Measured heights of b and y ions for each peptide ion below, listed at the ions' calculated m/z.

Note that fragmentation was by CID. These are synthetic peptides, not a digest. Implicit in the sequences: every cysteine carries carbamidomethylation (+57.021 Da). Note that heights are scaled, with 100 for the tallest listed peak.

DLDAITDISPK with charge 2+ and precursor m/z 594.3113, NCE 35
229.12 / 13 <b2>
244.17 / 17 <y2>
280.16 / 9 <y5(2+)>
330.68 / 7 <y6(2+)>
331.20 / 46 <y3>
344.15 / 28 <b3>
387.22 / 9 <y7(2+)>
415.18 / 35 <b4>
422.74 / 2 <y8(2+)>
444.28 / 11 <y4>
480.26 / 15 <y9(2+)>
528.27 / 63 <b5>
536.80 / 4 <y10(2+)>
559.31 / 24 <y5>
629.31 / 17 <b6>
660.36 / 100 <y6>
744.34 / 39 <b7>
773.44 / 43 <y7>
844.48 / 50 <y8>
857.43 / 54 <b8>
944.46 / 26 <b9>
959.50 / 37 <y9>
1041.51 / 9 <b10>

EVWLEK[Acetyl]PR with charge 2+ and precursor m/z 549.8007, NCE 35
175.12 / 2 <y1>
229.12 / 7 <b2>
272.17 / 49 <y2>
342.71 / 4 <y5(2+)>
415.20 / 15 <b3>
435.75 / 71 <y6(2+)>
442.28 / 75 <y3>
485.28 / 2 <y7(2+)>
528.28 / 19 <b4>
571.32 / 100 <y4>
657.32 / 12 <b5>
684.40 / 42 <y5>
827.43 / 15 <b6>
870.48 / 38 <y6>

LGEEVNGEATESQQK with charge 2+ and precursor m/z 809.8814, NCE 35
275.17 / 3 <y2>
300.16 / 6 <b3>
403.23 / 3 <y3>
429.20 / 9 <b4>
490.26 / 36 <y4>
528.27 / 16 <b5>
546.25 / 1 <y10(2+)>
619.30 / 23 <y5>
642.31 / 11 <b6>
660.31 / 3 <y12(2+)>
699.33 / 4 <b7>
720.35 / 43 <y6>
724.83 / 6 <y13(2+)>
753.34 / 5 <y14(2+)>
791.39 / 77 <y7>
828.37 / 8 <b8>
899.41 / 10 <b9>
920.43 / 22 <y8>
977.45 / 66 <y9>
1000.46 / 8 <b10>
1091.50 / 100 <y10>
1129.50 / 13 <b11>
1190.56 / 22 <y11>
1216.53 / 5 <b12>
1319.61 / 8 <y12>
1344.59 / 6 <b13>
1472.65 / 5 <b14>

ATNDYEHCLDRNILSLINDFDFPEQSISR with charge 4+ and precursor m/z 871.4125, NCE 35
173.09 / 2 <b2>
262.15 / 9 <y2>
287.14 / 10 <b3>
375.24 / 15 <y3>
402.16 / 11 <b4>
408.71 / 29 <y7(2+)>
462.27 / 7 <y4>
482.25 / 18 <y8(2+)>
539.76 / 2 <y9(2+)>
565.23 / 11 <b5>
572.60 / 2 <b14(3+)>
590.33 / 8 <y5>
601.61 / 1 <b15(3+)>
613.30 / 4 <y10(2+)>
639.30 / 2 <b16(3+)>
670.81 / 2 <y11(2+)>
677.00 / 3 <b17(3+)>
694.27 / 4 <b6>
715.01 / 2 <b18(3+)>
719.37 / 58 <y6>
727.83 / 5 <y12(2+)>
753.36 / 13 <b19(3+)>
755.39 / 1 <y19(3+)>
784.37 / 1 <y13(2+)>
793.74 / 7 <y20(3+)>
801.85 / 6 <b13(2+)>
802.38 / 23 <b20(3+)>
816.42 / 100 <y7>
840.92 / 18 <y14(2+)>
858.39 / 26 <b14(2+)>
884.43 / 5 <y15(2+)>
889.74 / 10 <b22(3+)>
901.91 / 13 <b15(2+)>
922.09 / 4 <b23(3+)>
930.46 / 1 <y23(3+)>
940.97 / 1 <y16(2+)>
958.45 / 22 <b16(2+)>
963.49 / 21 <y8>
965.11 / 7 <b24(3+)>
1007.79 / 10 <b25(3+)>
1014.99 / 43 <b17(2+)>
1036.80 / 10 <b26(3+)>
1066.17 / 5 <y26(3+)>
1072.02 / 9 <b18(2+)>
1078.52 / 25 <y9>
1103.51 / 4 <b28(3+)>
1104.44 / 8 <b9>
1129.53 / 35 <b19(2+)>
1132.59 / 2 <y19(2+)>
1203.06 / 12 <b20(2+)>
1225.58 / 4 <y10>
1260.58 / 52 <b21(2+)>
1326.66 / 2 <y22(2+)>
1334.11 / 37 <b22(2+)>
1340.61 / 1 <y11>
1454.65 / 1 <y12>

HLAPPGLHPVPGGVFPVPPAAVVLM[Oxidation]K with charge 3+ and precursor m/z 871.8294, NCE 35
251.15 / 6 <b2>
322.19 / 7 <b3>
407.23 / 3 <y3>
412.23 / 4 <b8(2+)>
422.75 / 2 <y8(2+)>
460.76 / 1 <b9(2+)>
471.28 / 17 <y9(2+)>
506.30 / 2 <y4>
510.29 / 20 <b10(2+)>
569.34 / 4 <y11(2+)>
573.31 / 2 <b6>
587.33 / 2 <b12(2+)>
605.37 / 1 <y5>
615.84 / 4 <b13(2+)>
642.87 / 10 <y12(2+)>
665.37 / 13 <b14(2+)>
676.41 / 3 <y6>
686.40 / 7 <b7>
692.41 / 2 <y13(2+)>
738.91 / 100 <b15(2+)>
747.44 / 2 <y7>
749.43 / 1 <y15(2+)>
787.44 / 14 <b16(2+)>
797.95 / 40 <y16(2+)>
823.46 / 26 <b8>
836.97 / 79 <b17(2+)>
844.50 / 7 <y8>
847.49 / 3 <y17(2+)>
885.50 / 2 <b18(2+)>
896.02 / 3 <y18(2+)>
941.55 / 65 <y9>
964.54 / 3 <y19(2+)>
969.54 / 2 <b20(2+)>
1005.06 / 4 <b21(2+)>
1019.58 / 35 <b10>
1021.09 / 20 <y20(2+)>
1040.62 / 5 <y10>
1049.60 / 3 <y21(2+)>
1054.59 / 5 <b22(2+)>
1098.12 / 5 <y22(2+)>
1104.13 / 4 <b23(2+)>
1137.67 / 64 <y11>
1146.65 / 81 <y23(2+)>
1160.67 / 3 <b24(2+)>
1173.65 / 5 <b12>
1182.17 / 77 <y24(2+)>
1234.19 / 2 <b25(2+)>
1238.71 / 9 <y25(2+)>
1284.74 / 12 <y12>
1329.74 / 7 <b14>
1476.81 / 9 <b15>
1594.90 / 12 <y16>
1672.93 / 5 <b17>
1791.02 / 1 <y18>

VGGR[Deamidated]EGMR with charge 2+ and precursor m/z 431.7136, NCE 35
157.10 / 8 <b2>
175.12 / 13 <y1>
214.12 / 4 <b3>
306.16 / 4 <y2>
325.16 / 3 <y5(2+)>
344.66 / 3 <b7(2+)>
353.67 / 53 <y6(2+)>
363.18 / 36 <y3>
371.20 / 16 <b4>
382.18 / 13 <y7(2+)>
492.22 / 100 <y4>
500.25 / 7 <b5>
649.31 / 3 <y5>
688.31 / 2 <b7>
706.33 / 18 <y6>
763.35 / 22 <y7>

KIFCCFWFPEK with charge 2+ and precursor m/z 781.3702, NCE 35
242.19 / 2 <b2>
276.16 / 3 <y2>
355.16 / 6 <b5(2+)>
373.21 / 62 <y3>
389.25 / 3 <b3>
520.28 / 30 <y4>
521.74 / 9 <b7(2+)>
549.29 / 2 <b4>
587.25 / 2 <y8(2+)>
595.27 / 2 <b8(2+)>
643.80 / 1 <b9(2+)>
660.78 / 4 <y9(2+)>
706.36 / 13 <y5>
708.32 / 3 <b10(2+)>
709.32 / 4 <b5>
717.32 / 8 <y10(2+)>
853.42 / 12 <y6>
856.38 / 8 <b6>
1013.45 / 15 <y7>
1042.46 / 27 <b7>
1173.49 / 23 <y8>
1189.53 / 100 <b8>
1286.58 / 2 <b9>
1320.55 / 56 <y9>
1415.63 / 14 <b10>
1433.64 / 26 <y10>

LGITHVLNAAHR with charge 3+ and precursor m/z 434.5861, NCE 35
171.11 / 4 <b2>
175.12 / 4 <y1>
192.11 / 1 <y3(2+)>
227.63 / 2 <y4(2+)>
284.20 / 4 <b3>
311.19 / 1 <b6(2+)>
312.18 / 7 <y2>
341.19 / 4 <y6(2+)>
367.73 / 2 <b7(2+)>
383.21 / 15 <y3>
385.24 / 2 <b4>
390.73 / 3 <y7(2+)>
424.75 / 2 <b8(2+)>
454.25 / 7 <y4>
459.26 / 11 <y8(2+)>
460.27 / 5 <b9(2+)>
495.79 / 2 <b10(2+)>
509.78 / 22 <y9(2+)>
522.30 / 3 <b5>
564.32 / 3 <b11(2+)>
566.32 / 25 <y10(2+)>
568.30 / 14 <y5>
594.83 / 100 <y11(2+)>
621.37 / 7 <b6>
681.38 / 4 <y6>
734.46 / 2 <b7>
780.45 / 2 <y7>